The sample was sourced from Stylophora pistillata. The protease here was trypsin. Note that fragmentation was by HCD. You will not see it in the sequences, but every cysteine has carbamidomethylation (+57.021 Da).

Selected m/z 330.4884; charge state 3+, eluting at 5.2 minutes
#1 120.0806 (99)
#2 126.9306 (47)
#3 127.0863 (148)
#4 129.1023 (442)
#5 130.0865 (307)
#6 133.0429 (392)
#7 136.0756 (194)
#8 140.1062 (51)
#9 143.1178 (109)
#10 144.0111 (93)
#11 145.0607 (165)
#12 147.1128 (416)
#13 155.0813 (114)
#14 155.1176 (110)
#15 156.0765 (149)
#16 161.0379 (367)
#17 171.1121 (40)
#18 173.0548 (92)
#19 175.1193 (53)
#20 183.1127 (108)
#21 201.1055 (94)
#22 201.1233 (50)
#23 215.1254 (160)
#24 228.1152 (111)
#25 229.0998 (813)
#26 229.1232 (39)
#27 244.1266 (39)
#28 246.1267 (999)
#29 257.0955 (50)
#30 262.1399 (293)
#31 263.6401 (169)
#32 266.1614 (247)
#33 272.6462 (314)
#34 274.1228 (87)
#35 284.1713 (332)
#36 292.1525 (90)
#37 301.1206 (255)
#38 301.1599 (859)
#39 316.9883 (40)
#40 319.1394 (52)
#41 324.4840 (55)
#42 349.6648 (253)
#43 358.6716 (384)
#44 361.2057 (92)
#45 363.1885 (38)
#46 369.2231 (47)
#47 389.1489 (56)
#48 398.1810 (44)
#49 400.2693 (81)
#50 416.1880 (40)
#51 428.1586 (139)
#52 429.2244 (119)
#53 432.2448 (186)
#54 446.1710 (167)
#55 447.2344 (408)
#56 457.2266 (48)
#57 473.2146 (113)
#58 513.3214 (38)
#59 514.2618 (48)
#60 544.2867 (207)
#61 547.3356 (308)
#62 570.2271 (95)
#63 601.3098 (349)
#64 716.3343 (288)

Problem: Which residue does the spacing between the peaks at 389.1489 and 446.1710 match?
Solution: Measured gap 57.0221 versus residue mass 57.0215: a match to glycine (G).

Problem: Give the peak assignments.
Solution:
| m/z | ion |
|---|---|
| 246.13 | a2 |
| 301.16 | y5^2 |
| 129.10 | y1-18 |
| 147.11 | y1 |
| 447.23 | y3 |
| 133.04 | a1 |
| 358.67 | y6^2 |
| 601.31 | y5 |
| 284.17 | y2 |
| 272.65 | y4^2 |
| 130.09 | y1-17 |
| 716.33 | y6 |
| 349.66 | y6-18^2 |
| 266.16 | y2-18 |
| 544.29 | y4 |
| 136.08 | imm Y |
| 446.17 | b4 |
| 145.06 | internal-DG-28 |
| 127.09 | internal-GP-28 |
| 428.16 | b4-18 |
| 429.22 | y3-18 |
| 155.08 | internal-GP |
| 173.05 | internal-DG |
| 274.12 | b2 |
| 389.15 | b3 |
| 324.48 | precursor-18^3 |
| 398.18 | internal-PYH |

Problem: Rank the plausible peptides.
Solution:
#1 CIDGPYHK (99%)

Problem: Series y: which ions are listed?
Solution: y1, y2, y3, y4, y5 and y6.